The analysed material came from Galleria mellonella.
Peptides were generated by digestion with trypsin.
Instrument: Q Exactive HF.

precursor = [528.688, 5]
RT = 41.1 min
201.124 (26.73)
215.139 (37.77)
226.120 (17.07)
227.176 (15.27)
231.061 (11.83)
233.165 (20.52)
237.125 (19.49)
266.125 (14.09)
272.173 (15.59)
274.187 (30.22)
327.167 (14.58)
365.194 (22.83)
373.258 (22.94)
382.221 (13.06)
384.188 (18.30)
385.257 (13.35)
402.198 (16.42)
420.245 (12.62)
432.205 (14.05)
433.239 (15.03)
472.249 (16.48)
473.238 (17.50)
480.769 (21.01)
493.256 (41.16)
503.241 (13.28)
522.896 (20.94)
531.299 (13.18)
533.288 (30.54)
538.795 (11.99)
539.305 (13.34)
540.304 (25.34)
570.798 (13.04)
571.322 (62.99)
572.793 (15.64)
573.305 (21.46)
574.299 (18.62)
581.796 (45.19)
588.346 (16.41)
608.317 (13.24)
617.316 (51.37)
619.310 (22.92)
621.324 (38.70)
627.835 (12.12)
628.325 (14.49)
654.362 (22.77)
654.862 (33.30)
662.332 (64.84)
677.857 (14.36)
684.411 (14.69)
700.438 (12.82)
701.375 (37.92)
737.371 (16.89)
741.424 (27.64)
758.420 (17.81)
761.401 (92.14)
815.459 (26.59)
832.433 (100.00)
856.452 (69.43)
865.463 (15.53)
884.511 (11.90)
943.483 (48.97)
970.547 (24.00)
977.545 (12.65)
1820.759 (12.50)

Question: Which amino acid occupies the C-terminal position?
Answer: Arginine (R)

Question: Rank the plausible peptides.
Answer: LNHQPFKITIDVASDKAVEC(cam)VVR - 99%

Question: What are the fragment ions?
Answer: y2 (274.187), y3 (373.258), y4 (533.288), y5 (662.332), y6 (761.401), y7 (832.433), y8²⁺ (480.769), y10²⁺ (581.796), y11²⁺ (617.316), b3 (365.194), b4 (493.256), b6 (737.371), b7 (865.463), b7²⁺ (433.239), b9²⁺ (540.304), b11²⁺ (654.362), y8-NH3²⁺ (472.249), y10-H2O²⁺ (572.793), y11-H2O²⁺ (608.317), b9-H2O²⁺ (531.299), int IT (215.139), int QP (226.120), int HQ (266.125), int ASDK (402.198), int PFKITI (700.438), b11²⁺ M+1 (654.862)

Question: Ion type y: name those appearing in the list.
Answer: y2, y3, y4, y5, y6, y7, y8, y10 and y11.

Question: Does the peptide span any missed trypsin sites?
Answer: No cut occurred after K7 and K16, so the count is 2.